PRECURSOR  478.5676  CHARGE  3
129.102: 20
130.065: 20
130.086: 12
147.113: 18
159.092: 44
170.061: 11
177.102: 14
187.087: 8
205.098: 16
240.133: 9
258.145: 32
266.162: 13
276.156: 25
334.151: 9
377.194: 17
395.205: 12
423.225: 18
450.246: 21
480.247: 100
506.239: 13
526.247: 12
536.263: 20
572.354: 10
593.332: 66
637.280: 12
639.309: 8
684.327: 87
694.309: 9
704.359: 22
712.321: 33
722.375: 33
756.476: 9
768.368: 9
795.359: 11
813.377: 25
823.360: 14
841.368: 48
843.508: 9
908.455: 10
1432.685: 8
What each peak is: 147.113: y1 | 276.156: y2 | 423.225: y3 | 480.247: y4 | 593.332: y5 | 722.375: y6 | 908.455: y7 | 266.162: b2 | 395.205: b3 | 526.247: b4 | 712.321: b5 | 841.368: b6 | 506.239: b8^2 | 129.102: y1-H2O | 130.086: y1-NH3 | 258.145: y2-H2O | 704.359: y6-H2O | 377.194: b3-H2O | 694.309: b5-H2O | 823.360: b6-H2O | 684.327: a5 | 813.377: a6 | 177.102: internal-GF-CO | 205.098: internal-GF | 159.092: immonium W
Candidate sequences:
- HKEMWEIGFEK 0.99
PTMs: none
Calculated monoisotopic mass: 1432.6809 Da
Mass error: +0.0 ppm
Backbone bonds with an ion: 9 of 10
From protein: Cytosol aminopeptidase (g.14109, A0A1B6FE83)

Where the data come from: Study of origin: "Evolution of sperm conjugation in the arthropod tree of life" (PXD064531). Recorded for this sample: organism: Cuerna striata; material: spermatostyles (pooled from several males); extract: SDS-PAGE gel slice, in-gel tryptic digest; fraction: gel slice 3. Proteolytic enzyme: trypsin. Acquired on Orbitrap Fusion Lumos.